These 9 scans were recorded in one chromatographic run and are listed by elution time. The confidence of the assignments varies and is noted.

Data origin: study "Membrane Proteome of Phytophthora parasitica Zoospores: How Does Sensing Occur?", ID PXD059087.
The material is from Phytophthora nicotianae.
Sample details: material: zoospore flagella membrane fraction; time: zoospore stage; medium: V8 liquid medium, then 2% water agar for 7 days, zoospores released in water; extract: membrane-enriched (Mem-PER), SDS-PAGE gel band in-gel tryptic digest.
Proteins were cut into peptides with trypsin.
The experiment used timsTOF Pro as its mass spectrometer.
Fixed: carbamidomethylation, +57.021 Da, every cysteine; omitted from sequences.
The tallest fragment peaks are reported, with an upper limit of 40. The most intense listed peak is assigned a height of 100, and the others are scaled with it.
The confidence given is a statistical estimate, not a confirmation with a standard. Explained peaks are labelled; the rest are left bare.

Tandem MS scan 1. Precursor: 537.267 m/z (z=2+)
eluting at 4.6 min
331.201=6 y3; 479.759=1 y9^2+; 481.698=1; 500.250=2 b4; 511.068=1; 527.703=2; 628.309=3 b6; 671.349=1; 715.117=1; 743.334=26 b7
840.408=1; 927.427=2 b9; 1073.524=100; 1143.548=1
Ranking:
1. DRIDAGDPSK: 99%
Mods: none
Bonds covered: 5 of 9
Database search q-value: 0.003

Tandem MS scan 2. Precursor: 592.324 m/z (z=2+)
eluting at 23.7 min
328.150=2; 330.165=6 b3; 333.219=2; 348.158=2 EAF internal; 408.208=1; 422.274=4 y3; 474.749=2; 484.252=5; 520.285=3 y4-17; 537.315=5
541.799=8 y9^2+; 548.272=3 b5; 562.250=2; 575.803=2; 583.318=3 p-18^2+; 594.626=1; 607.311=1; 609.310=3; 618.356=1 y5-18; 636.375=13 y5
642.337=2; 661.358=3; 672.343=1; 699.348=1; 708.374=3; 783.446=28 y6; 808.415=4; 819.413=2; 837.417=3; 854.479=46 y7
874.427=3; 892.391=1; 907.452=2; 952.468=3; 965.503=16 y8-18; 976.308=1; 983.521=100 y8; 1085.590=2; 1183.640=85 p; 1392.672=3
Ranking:
1. TVEAFVDKFK: 99%
Mods: none
Bonds covered: 6 of 9
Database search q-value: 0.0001

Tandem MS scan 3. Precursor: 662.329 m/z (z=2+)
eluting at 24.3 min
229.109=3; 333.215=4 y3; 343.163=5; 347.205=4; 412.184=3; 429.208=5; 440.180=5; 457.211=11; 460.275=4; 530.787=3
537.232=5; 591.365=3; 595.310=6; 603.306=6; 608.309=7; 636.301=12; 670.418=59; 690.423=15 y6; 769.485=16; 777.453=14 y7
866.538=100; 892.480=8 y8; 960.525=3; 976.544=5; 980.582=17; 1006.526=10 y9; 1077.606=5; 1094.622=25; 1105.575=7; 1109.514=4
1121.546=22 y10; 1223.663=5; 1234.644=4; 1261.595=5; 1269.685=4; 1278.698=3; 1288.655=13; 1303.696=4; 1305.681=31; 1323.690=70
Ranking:
1. TTDNDSPLFSVK: 90%
Mods: none
Bonds covered: 6 of 11
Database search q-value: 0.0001
Probably co-isolated: VENNPVPLIAEK/2 at m/z 661.87, with b3 343.163, y4 460.275, y6 670.418, y7 769.485, y8 866.538, b9 976.544, y9 980.582, y10 1094.622, y11 1223.663

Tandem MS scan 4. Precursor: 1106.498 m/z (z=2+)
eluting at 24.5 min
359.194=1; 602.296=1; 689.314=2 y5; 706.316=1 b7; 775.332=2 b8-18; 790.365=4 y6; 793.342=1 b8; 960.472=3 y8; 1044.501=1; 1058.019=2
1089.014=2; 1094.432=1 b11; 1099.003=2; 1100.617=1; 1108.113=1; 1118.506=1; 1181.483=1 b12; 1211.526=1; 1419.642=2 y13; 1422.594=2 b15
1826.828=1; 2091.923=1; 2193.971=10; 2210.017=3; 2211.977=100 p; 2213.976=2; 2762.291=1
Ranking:
1. TADVAM(ox)TSADDSAGLTSYYEK: 90%
Mods: oxidation on M6
Bonds covered: 7 of 20
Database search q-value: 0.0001

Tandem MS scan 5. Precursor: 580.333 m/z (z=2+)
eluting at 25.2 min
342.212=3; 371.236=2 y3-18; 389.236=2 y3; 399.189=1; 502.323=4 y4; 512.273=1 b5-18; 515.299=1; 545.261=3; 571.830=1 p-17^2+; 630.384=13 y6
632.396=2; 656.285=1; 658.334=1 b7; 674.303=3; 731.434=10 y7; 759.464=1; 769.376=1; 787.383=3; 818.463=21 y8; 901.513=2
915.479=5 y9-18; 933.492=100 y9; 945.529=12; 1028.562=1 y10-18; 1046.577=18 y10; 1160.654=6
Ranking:
1. IIDSTGALELK: 50%
2. IIDSTGALEIK: 50%
Leucine and isoleucine cannot be told apart here.

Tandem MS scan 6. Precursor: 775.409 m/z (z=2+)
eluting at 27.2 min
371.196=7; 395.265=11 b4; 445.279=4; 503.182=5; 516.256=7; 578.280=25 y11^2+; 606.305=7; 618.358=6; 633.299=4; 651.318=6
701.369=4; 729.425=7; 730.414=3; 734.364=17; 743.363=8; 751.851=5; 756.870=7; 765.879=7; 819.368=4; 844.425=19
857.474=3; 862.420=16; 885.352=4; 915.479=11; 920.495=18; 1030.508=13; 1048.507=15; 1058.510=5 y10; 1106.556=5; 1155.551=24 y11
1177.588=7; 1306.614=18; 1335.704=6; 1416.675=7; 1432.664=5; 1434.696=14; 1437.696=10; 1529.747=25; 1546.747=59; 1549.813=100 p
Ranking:
1. LPALPPCGIDSPNAK: 60%

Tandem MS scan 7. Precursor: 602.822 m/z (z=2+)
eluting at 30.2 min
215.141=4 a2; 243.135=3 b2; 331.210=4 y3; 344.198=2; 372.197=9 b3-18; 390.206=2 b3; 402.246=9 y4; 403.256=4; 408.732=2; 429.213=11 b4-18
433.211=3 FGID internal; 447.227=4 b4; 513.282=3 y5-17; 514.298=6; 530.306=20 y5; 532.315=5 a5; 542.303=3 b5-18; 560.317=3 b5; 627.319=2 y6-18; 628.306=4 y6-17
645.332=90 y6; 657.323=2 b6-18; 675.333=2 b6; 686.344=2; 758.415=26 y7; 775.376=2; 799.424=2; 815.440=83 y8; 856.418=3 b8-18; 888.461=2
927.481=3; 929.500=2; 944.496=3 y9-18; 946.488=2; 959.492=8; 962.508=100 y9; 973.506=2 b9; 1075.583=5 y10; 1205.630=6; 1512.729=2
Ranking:
1. ELFGIDQAVGR: 99%
Mods: none
Bonds covered: 9 of 10
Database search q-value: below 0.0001

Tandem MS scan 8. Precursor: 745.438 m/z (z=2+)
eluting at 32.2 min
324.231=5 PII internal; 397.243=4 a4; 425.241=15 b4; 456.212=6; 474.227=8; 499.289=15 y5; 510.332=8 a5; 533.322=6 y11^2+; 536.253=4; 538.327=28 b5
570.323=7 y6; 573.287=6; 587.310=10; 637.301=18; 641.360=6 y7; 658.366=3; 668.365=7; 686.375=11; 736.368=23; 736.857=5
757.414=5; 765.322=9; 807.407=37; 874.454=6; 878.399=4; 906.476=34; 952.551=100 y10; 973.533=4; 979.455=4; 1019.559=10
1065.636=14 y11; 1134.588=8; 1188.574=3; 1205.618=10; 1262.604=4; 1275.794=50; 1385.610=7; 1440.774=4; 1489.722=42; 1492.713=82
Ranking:
1. VDPIIPTLAAPPASK: 90%
Mods: none
Bonds covered: 5 of 14
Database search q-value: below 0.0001

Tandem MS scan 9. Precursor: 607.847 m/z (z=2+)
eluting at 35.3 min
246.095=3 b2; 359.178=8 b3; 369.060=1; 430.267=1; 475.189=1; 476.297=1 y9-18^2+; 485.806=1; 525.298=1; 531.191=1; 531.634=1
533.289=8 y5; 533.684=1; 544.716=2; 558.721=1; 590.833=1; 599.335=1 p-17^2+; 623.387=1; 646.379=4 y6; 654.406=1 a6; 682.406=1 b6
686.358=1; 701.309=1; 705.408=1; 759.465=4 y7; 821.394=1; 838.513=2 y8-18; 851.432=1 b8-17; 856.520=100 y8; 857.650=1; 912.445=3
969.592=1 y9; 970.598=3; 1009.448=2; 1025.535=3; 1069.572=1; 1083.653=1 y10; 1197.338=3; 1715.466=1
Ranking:
1. MNIPLIADISK: 99%
Mods: none
Bonds covered: 6 of 10
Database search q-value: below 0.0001